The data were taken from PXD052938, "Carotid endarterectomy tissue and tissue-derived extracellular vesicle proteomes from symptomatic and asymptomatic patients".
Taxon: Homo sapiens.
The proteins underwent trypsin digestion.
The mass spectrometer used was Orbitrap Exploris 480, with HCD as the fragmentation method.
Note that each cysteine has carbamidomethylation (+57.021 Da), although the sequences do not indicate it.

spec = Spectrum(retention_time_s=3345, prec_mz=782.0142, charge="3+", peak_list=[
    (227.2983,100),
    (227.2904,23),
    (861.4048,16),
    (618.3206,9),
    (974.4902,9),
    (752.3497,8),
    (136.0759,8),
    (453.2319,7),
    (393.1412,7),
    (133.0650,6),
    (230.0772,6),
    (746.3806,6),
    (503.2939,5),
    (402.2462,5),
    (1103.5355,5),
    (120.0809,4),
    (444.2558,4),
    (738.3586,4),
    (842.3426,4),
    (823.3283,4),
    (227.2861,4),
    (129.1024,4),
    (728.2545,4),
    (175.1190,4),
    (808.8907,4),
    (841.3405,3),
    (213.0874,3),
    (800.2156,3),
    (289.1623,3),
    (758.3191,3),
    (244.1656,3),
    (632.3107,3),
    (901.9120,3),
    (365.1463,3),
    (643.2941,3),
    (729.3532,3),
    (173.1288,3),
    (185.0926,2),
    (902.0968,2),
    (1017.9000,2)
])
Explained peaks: none made
Peptide: no reliable match